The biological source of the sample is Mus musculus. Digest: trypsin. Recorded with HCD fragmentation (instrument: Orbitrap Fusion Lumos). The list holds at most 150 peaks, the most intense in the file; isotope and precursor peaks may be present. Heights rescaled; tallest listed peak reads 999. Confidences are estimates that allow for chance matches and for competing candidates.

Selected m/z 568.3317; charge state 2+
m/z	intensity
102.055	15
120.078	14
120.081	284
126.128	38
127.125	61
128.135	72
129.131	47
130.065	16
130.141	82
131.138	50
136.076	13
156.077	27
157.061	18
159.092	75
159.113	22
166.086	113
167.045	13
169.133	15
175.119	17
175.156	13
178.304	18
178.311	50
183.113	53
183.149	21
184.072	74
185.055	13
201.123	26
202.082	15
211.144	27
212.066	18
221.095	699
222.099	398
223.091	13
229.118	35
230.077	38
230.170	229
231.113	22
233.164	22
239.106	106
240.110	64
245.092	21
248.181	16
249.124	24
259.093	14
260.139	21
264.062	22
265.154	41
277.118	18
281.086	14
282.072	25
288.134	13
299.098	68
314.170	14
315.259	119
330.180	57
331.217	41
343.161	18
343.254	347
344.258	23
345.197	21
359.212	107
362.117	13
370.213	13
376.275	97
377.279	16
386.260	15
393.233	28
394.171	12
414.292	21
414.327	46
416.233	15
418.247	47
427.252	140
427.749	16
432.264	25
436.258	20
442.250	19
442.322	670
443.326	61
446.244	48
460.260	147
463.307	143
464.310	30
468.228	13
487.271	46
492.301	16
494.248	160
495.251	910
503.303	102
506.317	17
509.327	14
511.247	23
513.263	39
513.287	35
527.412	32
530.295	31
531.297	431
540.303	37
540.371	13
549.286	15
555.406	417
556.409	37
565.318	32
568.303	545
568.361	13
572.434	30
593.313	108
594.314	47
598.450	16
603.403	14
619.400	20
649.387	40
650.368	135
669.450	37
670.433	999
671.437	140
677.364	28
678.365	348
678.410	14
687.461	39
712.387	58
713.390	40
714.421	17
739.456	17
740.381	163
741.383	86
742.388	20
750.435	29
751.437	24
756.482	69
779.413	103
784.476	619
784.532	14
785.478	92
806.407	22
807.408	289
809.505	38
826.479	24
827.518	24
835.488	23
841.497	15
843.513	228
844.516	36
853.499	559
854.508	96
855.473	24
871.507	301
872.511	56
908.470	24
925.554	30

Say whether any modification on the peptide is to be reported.
Yes, this peptide carries a TMT 6/10/11-plex tag on the N-terminus.

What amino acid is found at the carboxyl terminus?
F, phenylalanine.

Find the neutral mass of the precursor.
1134.649 Da, calculated as (m/z − 1.00728) × 2.

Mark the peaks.
y(1) +F at 166.086, y(2) +V at 265.154, b(1) +(+229.16)-I at 343.254, b(2) +V at 442.322, b(3) +L at 555.406, b(4) +D at 670.433, b(5) +N at 784.476, b(6) +S at 871.507, b(6)-H2O at 853.499, a(1) at 315.259, a(2) at 414.327, a(3) at 527.412, a(5) at 756.482, a(6) at 843.513, int. NS-H2O at 184.072, int. LD-CO at 201.123, int. NS at 202.082, int. LD at 229.118, int. DN at 230.077, int. LDN at 343.161, imm(F) at 120.081, intact tag at 230.170, reporter ion at 126.128, reporter ion at 127.125, reporter ion at 128.135, reporter ion at 129.131, reporter ion at 130.141, reporter ion at 131.138, b(1) 13C at 344.258, b(2) 13C at 443.326, b(3) 13C at 556.409, b(4) 13C at 671.437, b(5) 13C at 785.478, a(6) 13C at 844.516, b(6)-H2O 13C at 854.508, b(6) 13C at 872.511

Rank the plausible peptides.
1. (+229.16)-IVLDNSVF [99%]

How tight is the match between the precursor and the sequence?
With a calculated m/z of 568.3317, the error comes to +0.1 ppm.